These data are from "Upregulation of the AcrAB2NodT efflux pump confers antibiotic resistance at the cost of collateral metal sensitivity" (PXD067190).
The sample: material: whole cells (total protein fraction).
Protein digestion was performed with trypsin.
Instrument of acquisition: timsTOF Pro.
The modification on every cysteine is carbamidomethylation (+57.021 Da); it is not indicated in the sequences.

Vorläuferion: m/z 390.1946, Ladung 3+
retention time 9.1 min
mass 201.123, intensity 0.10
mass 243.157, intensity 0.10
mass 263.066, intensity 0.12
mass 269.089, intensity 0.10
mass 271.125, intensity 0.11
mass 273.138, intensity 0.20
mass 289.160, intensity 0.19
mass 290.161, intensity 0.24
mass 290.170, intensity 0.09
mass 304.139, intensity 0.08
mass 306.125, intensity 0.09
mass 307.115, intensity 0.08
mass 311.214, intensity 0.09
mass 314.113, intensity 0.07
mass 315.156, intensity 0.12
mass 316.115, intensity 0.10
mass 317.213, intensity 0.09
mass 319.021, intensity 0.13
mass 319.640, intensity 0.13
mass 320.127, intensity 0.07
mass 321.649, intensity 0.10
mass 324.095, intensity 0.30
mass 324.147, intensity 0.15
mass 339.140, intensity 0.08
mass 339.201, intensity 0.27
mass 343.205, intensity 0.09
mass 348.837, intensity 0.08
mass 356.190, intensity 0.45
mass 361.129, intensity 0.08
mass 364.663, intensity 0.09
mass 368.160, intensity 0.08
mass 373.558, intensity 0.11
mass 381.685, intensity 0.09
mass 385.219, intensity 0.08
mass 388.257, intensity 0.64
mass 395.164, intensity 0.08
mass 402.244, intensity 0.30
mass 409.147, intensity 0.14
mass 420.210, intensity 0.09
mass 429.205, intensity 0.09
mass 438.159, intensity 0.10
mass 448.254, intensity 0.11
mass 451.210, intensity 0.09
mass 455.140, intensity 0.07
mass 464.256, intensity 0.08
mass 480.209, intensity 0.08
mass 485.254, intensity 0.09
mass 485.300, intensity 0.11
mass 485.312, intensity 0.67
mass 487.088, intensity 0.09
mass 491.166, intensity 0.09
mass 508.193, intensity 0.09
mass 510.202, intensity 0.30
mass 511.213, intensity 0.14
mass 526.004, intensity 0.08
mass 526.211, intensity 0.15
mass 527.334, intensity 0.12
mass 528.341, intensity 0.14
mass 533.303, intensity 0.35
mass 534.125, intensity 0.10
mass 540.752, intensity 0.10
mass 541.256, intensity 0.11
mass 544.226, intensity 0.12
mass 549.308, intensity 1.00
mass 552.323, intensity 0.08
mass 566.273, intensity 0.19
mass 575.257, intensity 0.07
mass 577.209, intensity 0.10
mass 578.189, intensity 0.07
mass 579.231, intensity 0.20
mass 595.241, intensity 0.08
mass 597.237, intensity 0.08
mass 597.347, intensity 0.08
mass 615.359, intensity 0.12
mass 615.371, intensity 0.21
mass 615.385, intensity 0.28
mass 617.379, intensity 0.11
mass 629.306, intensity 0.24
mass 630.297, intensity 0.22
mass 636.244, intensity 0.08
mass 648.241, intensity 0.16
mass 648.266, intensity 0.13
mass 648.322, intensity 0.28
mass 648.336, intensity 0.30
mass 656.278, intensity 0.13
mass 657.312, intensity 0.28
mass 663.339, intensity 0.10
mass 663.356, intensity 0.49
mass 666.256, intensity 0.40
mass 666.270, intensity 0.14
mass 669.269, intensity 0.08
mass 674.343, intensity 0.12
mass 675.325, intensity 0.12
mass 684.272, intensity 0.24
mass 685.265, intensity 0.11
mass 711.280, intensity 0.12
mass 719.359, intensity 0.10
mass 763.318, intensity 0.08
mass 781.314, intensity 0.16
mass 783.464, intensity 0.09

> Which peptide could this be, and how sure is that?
{"AWHDSSPAIGK": 0.98}

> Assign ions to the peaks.
243.157 [y5^2] | 317.213 [y3] | 388.257 [y4] | 485.312 [y5] | 510.202 [b4] | 540.752 [y10-17^2] | 541.256 [y10-17^2 M+1] | 579.231 [b5-18] | 597.237 [b5] | 656.278 [a6] | 666.270 [b6-18] | 684.272 [b6] | 763.318 [b7-18] | 781.314 [b7]